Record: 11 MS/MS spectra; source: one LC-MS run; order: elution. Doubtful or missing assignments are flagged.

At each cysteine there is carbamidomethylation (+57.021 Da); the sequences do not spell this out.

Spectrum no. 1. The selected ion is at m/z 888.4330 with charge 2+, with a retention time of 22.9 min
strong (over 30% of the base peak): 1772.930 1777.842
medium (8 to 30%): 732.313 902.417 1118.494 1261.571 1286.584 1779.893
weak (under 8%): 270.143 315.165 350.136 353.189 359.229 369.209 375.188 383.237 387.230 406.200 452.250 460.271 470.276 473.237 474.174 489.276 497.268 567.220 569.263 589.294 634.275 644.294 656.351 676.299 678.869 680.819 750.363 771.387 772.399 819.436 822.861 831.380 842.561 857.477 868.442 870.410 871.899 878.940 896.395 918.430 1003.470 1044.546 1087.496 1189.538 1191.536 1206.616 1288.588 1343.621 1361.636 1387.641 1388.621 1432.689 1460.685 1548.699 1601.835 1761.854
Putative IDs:
#1 LSSVTAVDTAVYYCAR [probable, 90%]
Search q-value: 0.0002 | Precursor neutral mass: 1774.851 Da
Peak assignments: 732.313 -> y5 | 1118.494 -> y9 | 902.417 -> y7 | 1003.470 -> y8 | 369.209 -> b4-H2O | 831.380 -> y6 | 359.229 -> a4 | 1288.588 -> y11 | 1044.546 -> b11 | 270.143 -> b3-H2O | 387.230 -> b4

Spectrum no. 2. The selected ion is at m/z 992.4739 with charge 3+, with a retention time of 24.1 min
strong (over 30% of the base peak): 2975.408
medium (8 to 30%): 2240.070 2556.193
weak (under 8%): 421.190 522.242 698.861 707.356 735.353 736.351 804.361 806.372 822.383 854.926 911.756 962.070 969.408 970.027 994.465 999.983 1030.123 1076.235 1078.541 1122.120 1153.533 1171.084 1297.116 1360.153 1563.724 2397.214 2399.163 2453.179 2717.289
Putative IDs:
#1 FLCTGGVSPYADPNTCRGDSGGPLIVHK [possible, 60%]
Precursor neutral mass: 2974.400 Da
Peak assignments: 2975.408 -> precursor | 822.383 -> b8 | 421.190 -> b3 | 804.361 -> b8-H2O | 707.356 -> a7 | 1153.533 -> b11 | 735.353 -> b7 | 522.242 -> b4 | 1297.116 -> b25 2+

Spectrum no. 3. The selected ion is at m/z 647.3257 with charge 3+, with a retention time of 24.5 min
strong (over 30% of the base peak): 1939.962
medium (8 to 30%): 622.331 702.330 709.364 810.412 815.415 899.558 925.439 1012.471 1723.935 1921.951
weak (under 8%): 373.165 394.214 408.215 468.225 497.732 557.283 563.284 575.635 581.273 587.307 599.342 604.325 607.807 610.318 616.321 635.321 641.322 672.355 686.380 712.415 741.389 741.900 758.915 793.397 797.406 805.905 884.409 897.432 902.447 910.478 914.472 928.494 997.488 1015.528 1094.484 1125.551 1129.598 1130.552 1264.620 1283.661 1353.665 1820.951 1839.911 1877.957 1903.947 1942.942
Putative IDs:
#1 TDLEKDIISDTSGDFRK [confident, 99%]
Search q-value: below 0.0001 | Precursor neutral mass: 1938.955 Da
Peak assignments: 1939.962 -> precursor | 1012.471 -> y9 | 709.364 -> y6 | 810.412 -> y7 | 815.415 -> b7 | 622.331 -> y5 | 702.330 -> b6 | 925.439 -> y8 | 1130.552 -> b10 | 928.494 -> b8 | 1353.665 -> y12 | 741.389 -> y13 2+ | 1015.528 -> b9 | 797.406 -> b7-H2O | 563.284 -> y10 2+ | 497.732 -> y9-H2O 2+ | 1125.551 -> y10 | 408.215 -> b7 2+ | 805.905 -> y14 2+ | 604.325 -> y5-H2O | 641.322 -> precursor-H2O 3+ | 897.432 -> b16 2+ | 587.307 -> b5

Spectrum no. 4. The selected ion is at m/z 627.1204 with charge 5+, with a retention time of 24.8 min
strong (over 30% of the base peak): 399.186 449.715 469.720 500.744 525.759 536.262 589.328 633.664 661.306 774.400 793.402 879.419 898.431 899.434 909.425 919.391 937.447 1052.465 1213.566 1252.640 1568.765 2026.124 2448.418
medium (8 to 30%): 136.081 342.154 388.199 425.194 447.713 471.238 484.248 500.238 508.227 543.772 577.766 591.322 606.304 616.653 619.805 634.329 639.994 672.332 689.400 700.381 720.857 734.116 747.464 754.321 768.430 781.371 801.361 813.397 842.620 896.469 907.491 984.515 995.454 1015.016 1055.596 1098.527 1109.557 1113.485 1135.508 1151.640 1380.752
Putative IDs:
#1 ALSDHHIYLEGTLLKPNMVTPGHACTQK [probable, 90%]
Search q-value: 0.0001 | Precursor neutral mass: 3130.566 Da
Peak assignments: 449.715 -> y8 2+ | 899.434 -> y8 isotope | 661.306 -> b6 | 898.431 -> y8 | 937.447 -> b8 | 774.400 -> b7 | 1568.765 -> y14 | 801.361 -> y7 | 484.248 -> b13 3+ | 500.238 -> y9 2+ | 1098.527 -> y10

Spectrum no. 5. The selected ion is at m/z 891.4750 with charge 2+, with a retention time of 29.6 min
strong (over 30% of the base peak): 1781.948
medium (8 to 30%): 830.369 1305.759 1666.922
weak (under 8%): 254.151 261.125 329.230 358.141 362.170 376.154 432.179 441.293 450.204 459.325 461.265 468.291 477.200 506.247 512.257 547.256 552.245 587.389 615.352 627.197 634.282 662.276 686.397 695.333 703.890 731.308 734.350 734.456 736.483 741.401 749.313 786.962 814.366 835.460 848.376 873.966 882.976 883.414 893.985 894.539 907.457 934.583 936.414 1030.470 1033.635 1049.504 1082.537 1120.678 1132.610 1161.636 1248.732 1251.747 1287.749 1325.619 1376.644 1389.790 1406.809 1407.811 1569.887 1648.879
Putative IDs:
#1 DPYTGQSVSLFQALKK [confident, 99%]
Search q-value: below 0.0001 | Precursor neutral mass: 1780.935 Da
Peak assignments: 1781.948 -> precursor | 1666.922 -> y15 | 1305.759 -> y12 | 830.369 -> b8-H2O | 459.325 -> y4 | 882.976 -> precursor-NH3 2+ | 662.276 -> b6 | 1033.635 -> y9 | 934.583 -> y8 | 1120.678 -> y10 | 477.200 -> b4 | 1407.811 -> y13 isotope | 1248.732 -> y11 | 1569.887 -> y14 | 1406.809 -> y13 | 734.456 -> y6 | 547.256 -> int(PYTGQ) | 1648.879 -> y15-H2O | 1376.644 -> b13-H2O | 376.154 -> b3 | 362.170 -> int(PYT) | 358.141 -> b3-H2O | 749.313 -> b7 | 731.308 -> b7-H2O | 587.389 -> y5 | 1389.790 -> y13-NH3 | 261.125 -> int(PY) | 848.376 -> b8 | 634.282 -> a6 | 1287.749 -> y12-H2O | 1030.470 -> b10-H2O

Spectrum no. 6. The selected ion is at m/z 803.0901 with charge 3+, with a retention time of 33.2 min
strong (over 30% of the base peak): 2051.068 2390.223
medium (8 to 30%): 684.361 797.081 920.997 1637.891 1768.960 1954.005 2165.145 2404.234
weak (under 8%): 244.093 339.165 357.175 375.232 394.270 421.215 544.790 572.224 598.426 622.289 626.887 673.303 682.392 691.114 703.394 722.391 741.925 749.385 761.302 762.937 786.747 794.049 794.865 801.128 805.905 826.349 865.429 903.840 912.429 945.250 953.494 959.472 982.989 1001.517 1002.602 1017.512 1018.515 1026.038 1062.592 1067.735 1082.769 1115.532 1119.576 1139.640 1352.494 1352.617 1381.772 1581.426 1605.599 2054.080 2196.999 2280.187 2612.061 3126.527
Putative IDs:
#1 QDLPNAMNAAEITDKLGLHSLR [probable, 90%]
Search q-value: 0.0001 | Precursor neutral mass: 2406.248 Da
Peak assignments: 2051.068 -> y19 | 684.361 -> y19 3+ | 1637.891 -> y15 | 1954.005 -> y18 | 797.081 -> precursor-H2O 3+ | 1768.960 -> y16 | 357.175 -> b3 | 1139.640 -> y10 | 682.392 -> y6 | 622.289 -> b6-NH3 | 1026.038 -> y19 2+ | 244.093 -> b2 | 1352.617 -> b13-NH3 | 1381.772 -> y12 | 375.232 -> y3 | 1017.512 -> y19-NH3 2+ | 339.165 -> b3-H2O

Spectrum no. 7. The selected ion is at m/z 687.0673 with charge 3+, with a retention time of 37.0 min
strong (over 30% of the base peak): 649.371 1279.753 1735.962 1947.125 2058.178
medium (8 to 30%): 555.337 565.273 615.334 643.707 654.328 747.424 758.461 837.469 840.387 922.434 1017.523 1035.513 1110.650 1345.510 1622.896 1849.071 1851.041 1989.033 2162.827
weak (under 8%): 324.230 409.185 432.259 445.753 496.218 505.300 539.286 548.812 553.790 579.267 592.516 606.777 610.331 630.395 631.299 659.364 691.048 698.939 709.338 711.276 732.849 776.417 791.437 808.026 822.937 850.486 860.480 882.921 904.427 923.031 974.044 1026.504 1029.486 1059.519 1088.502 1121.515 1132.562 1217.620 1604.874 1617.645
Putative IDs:
#1 IPILEVDGLTLHQSLAIAR [probable, 90%]
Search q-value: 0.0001 | Precursor neutral mass: 2058.180 Da
Peak assignments: 1735.962 -> y16 | 1279.753 -> y12 | 1849.071 -> y17 | 1622.896 -> y15 | 758.461 -> y7 | 747.424 -> y14 2+ | 837.469 -> b8 | 630.395 -> y6 | 1604.874 -> y15-H2O | 324.230 -> b3

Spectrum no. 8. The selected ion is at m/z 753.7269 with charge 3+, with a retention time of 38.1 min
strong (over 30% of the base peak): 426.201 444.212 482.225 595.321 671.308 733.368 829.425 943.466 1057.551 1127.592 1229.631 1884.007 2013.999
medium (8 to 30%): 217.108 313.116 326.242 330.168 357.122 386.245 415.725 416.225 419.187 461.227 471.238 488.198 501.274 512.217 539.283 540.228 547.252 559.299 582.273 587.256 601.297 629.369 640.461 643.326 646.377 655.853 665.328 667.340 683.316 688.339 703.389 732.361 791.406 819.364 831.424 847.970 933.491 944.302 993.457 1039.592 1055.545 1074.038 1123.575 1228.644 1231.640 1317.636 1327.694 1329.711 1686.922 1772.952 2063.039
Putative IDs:
#1 LMNESLMLVTALNPHIGYDK [probable, 90%]
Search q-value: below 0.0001 | Precursor neutral mass: 2258.159 Da
Peak assignments: 829.425 -> y7 | 1127.592 -> y10 | 671.308 -> b6-NH3 | 943.466 -> y8 | 444.212 -> int(NESL) | 482.225 -> y4 | 688.339 -> b6 | 732.361 -> y6 | 1228.644 -> y11 | 1327.694 -> y12 | 819.364 -> b7 | 655.853 -> y12-NH3 2+ | 471.238 -> int(HIGY) | 330.168 -> int(ESL) | 683.316 -> int(PHIGYD)

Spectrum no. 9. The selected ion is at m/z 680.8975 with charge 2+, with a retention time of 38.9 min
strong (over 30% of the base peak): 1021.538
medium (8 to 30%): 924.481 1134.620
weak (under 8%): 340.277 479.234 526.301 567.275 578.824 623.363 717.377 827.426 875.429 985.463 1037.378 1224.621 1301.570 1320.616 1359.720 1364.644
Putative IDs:
#1 IIIPPFLAYGEK [probable, 90%]
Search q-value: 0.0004 | Precursor neutral mass: 1359.780 Da
Peak assignments: 1021.538 -> y9 | 924.481 -> y8 | 1134.620 -> y10 | 567.275 -> y5 | 526.301 -> int(PPFLA) | 827.426 -> y7

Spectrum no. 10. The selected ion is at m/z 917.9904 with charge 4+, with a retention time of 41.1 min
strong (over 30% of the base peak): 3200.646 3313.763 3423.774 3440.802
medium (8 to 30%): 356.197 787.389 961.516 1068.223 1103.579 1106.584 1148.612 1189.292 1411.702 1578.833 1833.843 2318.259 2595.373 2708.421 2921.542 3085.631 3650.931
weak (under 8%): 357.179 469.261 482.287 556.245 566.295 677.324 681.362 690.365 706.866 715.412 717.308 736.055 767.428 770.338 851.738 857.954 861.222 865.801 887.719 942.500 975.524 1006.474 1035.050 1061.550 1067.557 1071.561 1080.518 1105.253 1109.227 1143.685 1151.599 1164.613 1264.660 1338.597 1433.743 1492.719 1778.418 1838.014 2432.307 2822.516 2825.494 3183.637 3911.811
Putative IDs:
#1 NLQLDYVDLYLIHFPVSVKPGEEVIPKDENGK [probable, 90%]
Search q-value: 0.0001 | Precursor neutral mass: 3667.932 Da
Peak assignments: 3313.763 -> y29 | 3423.774 -> y30-H2O | 3200.646 -> y28 | 3085.631 -> y27 | 2595.373 -> y23 | 1103.579 -> y20 2+ | 1411.702 -> y13 | 356.197 -> b3 | 961.516 -> y18 2+ | 787.389 -> y7 | 3183.637 -> y28-NH3 | 1035.050 -> y19 2+ | 1067.557 -> y28 3+ | 1151.599 -> y21-NH3 2+ | 357.179 -> int(QLD) | 690.365 -> y19 3+ | 865.801 -> y23 3+ | 736.055 -> y20 3+ | 566.295 -> b5-H2O | 1105.253 -> y29 3+ | 2432.307 -> y22

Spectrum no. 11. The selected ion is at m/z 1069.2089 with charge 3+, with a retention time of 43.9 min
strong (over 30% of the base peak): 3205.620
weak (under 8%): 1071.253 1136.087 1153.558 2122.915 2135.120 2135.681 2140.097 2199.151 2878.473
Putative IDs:
#1 AAAITSDILEALGRDGHFTLFAPTNEAFEK [possible, 60%]
Precursor neutral mass: 3204.605 Da
Peak assignments: 3205.620 -> precursor | 1153.558 -> y10 | 1136.087 -> b22 2+

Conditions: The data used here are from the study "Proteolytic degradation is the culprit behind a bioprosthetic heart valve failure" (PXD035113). This one is from Homo sapiens. Peptides were produced with trypsin as the protease. Measured on maXis.